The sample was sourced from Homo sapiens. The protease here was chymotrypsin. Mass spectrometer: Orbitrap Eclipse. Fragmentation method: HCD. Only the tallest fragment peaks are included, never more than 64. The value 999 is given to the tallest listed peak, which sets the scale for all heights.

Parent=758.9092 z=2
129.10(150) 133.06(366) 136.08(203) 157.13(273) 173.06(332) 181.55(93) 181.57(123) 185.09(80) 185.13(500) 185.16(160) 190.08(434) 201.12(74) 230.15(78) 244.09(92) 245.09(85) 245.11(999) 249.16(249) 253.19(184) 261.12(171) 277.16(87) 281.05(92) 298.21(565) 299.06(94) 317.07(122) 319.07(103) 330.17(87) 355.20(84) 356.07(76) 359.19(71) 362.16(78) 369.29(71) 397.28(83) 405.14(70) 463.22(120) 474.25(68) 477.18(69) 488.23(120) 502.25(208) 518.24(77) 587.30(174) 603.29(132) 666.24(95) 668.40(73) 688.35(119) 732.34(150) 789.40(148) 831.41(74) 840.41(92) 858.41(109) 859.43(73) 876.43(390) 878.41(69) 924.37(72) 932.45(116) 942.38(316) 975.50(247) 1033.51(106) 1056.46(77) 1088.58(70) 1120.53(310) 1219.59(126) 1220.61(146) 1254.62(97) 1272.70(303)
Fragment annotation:
  245.11 y2 +PE
  502.25 y4 +KE
  603.29 y5 +T
  732.34 y6 +E
  831.41 y7 +V
  932.45 y8 +T
  1033.51 y9 +T
  1120.53 y10 +S
  1219.59 y11 +V
  185.13 b2 +IA
  298.21 b3 +I
  397.28 b4 +V
  1272.70 b12
  668.40 b7-H2O
  157.13 a2
  369.29 a4
  330.17 internal-TVE
  355.20 internal-KEP
  359.19 internal-ETK
  488.23 internal-ETKE
Sequence: IAIVSTTVETKEPE - very high, 99%
Formula: C66H113N15O25
Monoisotopic mass: 1515.8032 Da
Error: +0.4 ppm
Share of listed intensity explained: 42%
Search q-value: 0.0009
From protein: Rab GDP dissociation inhibitor beta (GDI2, P50395)
Location: 350-363
Observed mass: 1515.804 Da
Cleavage: one end was not made by the enzyme
Order taken from the database: I1-A2, K11-E12, P13-E14